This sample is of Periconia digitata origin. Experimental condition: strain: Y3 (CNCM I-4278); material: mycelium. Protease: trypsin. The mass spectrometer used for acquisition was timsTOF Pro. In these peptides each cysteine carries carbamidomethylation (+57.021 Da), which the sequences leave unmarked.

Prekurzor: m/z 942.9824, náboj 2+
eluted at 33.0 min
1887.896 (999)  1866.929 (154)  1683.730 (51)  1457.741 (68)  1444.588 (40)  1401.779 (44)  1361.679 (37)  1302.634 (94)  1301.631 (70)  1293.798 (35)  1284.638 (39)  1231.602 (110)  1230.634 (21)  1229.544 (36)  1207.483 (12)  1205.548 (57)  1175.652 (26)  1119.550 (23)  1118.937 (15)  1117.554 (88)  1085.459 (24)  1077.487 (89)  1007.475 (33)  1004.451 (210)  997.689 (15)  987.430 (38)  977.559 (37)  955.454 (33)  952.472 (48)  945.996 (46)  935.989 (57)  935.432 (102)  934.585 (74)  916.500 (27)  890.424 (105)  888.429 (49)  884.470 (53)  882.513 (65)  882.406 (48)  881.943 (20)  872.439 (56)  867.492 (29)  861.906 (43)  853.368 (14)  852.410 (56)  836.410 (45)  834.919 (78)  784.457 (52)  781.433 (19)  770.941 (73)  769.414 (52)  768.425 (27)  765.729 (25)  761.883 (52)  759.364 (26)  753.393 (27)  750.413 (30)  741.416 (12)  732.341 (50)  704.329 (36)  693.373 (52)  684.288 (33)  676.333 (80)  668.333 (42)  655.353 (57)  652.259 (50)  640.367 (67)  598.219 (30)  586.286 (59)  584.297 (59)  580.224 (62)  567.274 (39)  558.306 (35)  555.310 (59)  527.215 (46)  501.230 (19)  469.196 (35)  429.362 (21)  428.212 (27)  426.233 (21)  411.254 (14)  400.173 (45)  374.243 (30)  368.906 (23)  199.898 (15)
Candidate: QADIGVALLNGTQDDLNK [highly likely, 90%]
PTMs: none; Precursor error: -4.6 ppm; Matched intensity: 21%; Cleavages seen: 8 of 17; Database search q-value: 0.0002; From protein: Uncharacterized protein (PDIGIT_LOCUS4294, A0A9W4UAB1); Position in protein: 886-903; Organism: Periconia digitata; Precursor neutral mass: 1883.950 Da
Ions assigned:
374.243 y3
428.212 b4
567.274 b6-NH3
584.297 b6
586.286 y5-H2O
655.353 b7
732.341 y6
750.413 b8-H2O
768.425 b8
834.919 y16-NH3^2
890.424 y8
977.559 b10-H2O
987.430 y9-NH3
1004.451 y9
1117.554 y10
1230.634 y11
1284.638 y12-NH3
1457.741 y14